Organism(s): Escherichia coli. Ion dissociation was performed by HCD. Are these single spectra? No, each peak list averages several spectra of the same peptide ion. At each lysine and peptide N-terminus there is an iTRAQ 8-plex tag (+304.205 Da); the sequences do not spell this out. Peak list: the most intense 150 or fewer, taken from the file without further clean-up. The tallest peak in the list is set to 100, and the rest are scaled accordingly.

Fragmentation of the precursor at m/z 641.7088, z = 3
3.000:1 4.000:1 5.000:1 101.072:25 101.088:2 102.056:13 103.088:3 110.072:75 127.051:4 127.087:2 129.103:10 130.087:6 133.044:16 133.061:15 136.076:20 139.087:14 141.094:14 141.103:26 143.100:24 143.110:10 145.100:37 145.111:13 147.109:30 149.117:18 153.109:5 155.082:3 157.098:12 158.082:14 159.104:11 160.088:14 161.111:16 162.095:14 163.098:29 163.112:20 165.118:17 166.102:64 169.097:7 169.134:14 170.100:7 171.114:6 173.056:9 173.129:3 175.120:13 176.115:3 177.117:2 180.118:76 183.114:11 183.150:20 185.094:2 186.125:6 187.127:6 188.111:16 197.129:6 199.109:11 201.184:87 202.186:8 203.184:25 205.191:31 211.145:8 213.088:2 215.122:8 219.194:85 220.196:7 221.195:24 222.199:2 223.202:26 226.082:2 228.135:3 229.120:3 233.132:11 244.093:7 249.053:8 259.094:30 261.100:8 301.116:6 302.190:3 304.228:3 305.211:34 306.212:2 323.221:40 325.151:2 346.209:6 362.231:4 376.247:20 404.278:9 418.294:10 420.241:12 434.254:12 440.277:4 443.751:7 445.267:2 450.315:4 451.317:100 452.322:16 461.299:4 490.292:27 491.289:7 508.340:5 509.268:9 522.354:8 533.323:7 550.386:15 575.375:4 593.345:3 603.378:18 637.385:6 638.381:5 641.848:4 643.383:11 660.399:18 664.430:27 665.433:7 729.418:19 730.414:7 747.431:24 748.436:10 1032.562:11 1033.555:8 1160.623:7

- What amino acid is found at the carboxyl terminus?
  Lysine, K.

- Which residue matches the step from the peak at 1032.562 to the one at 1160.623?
  The residue matching the gap of 128.061 is glutamine (Q), residue mass 128.059.

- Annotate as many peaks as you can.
  y1 +K = 451.317 | y2 +V = 550.386 | y3 +N = 664.430 | b1 +A = 376.247 | b2 +N = 490.292 | b3 +L = 603.378 | b4 +G = 660.399 | b5 +S = 747.431 | b8 +LGD = 1032.562 | b9 +Q = 1160.623 | b5-H2O = 729.418 | a3 = 575.375 | immonium Q = 101.072 | whole tag = 305.211 | whole tag isotope = 306.212 | y1 isotope = 452.322 | b2 isotope = 491.289 | y3 isotope = 665.433 | b5-H2O isotope = 730.414 | b5 isotope = 748.436 | b8 isotope = 1033.555

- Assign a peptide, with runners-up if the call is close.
  ANLGSLGDQVNVK
Probability: 99%
Alternative assignments: none

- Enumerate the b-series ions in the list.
  b1, b2, b3, b4, b5, b8 and b9.

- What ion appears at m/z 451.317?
  The identity of the m/z 451.317 peak is y1: the last residue (K), charge 1+.